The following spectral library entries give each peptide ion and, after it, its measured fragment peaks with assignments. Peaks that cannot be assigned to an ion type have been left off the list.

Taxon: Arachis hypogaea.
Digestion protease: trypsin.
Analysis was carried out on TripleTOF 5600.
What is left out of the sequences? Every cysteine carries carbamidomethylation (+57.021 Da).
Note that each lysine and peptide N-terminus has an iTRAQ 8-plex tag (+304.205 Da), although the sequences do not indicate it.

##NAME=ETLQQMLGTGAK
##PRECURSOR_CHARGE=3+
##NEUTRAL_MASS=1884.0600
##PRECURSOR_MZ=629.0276
MZ	Abundance	Annotation
451.314	100	y1
305.211	20	tag ion
904.518	19	b5
737.440	19	y5
579.377	16	y3
719.429	13	y5-H2O
434.264	12	b1
1035.536	12	b6
850.534	12	y6
522.353	11	y2
776.442	10	b4
517.284	9	b2-H2O
491.290	8	y7^2+
1148.626	6	b7
Conf.: firm

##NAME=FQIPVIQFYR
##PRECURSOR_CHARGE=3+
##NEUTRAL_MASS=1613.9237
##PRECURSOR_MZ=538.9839
MZ	Abundance	Annotation
452.279	100	b1
580.331	57	b2
922.505	36	y7
305.208	27	tag ion
726.384	26	y5
136.075	23	immonium Y
175.117	17	y1
613.312	16	y4
693.436	16	b3
424.279	15	a1
825.474	14	y6
552.343	13	a2
101.070	11	immonium Q
468.221	10	y3-NH3
485.246	9	y3
310.210	8	internal-IPV
665.437	8	a3
321.160	7	y2-NH3
438.268	6	internal-QIPV
338.188	5	y2
905.488	4	y7-NH3
596.283	3	y4-NH3
Conf.: firm